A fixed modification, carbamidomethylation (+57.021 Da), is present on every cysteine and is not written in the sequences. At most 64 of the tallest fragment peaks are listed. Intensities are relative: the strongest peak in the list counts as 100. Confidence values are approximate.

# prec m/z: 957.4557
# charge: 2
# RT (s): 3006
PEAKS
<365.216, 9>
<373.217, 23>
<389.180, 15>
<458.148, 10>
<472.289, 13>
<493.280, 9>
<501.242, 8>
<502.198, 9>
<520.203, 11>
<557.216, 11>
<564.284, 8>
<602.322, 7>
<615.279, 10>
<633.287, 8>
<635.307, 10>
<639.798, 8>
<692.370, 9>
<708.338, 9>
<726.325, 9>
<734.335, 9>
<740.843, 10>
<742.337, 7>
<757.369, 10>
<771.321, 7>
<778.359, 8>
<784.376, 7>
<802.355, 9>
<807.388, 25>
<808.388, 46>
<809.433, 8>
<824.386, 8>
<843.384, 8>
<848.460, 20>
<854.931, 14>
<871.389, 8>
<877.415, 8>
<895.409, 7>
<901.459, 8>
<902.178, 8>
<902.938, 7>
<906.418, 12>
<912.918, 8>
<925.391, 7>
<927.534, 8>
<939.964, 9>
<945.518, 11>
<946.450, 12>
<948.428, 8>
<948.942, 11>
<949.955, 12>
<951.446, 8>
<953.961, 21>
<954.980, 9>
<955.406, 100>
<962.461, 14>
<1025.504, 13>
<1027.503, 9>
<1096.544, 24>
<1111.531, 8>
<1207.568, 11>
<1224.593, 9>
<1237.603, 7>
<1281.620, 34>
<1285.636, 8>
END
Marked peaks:
- 365.22: y3 +AFK
- 493.28: y4 +Q
- 692.37: y6 +QA
- 807.39: y7 +D
- 1025.50: y9 +AF
- 1096.54: y10 +A
- 1224.59: y11 +Q
- 1281.62: y12 +G
- 520.20: b5
- 633.29: b6 +I
- 1207.57: y11-NH3
- 502.20: b5-H2O
- 615.28: b6-H2O
- 871.39: b9-H2O
- 948.94: parent-NH3++
Assignment: VMDSSIGQAAFDQAQAFK
Assignment confidence: 99%
Modified residues: none
Theoretical neutral mass: 1912.8989 Da
Mass error: -1.1 ppm
Explained intensity: 25%
Backbone bonds with an ion: 9 of 17
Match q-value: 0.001
Peptide ends: one end was not made by the enzyme
Order not fixed by the main ion series: V1-S5, A10-F11, Q13-A14, A16-K18

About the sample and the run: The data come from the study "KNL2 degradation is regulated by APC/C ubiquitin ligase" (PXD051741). The biological material was derived from Arabidopsis thaliana. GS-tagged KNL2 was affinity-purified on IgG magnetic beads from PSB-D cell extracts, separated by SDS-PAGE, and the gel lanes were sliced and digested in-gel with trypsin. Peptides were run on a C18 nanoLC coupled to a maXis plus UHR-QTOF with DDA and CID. Sample conditions: extract: IgG bead affinity purification, in-gel tryptic digest. The proteins were cleaved with trypsin. The mass spectrometer used for acquisition was maXis.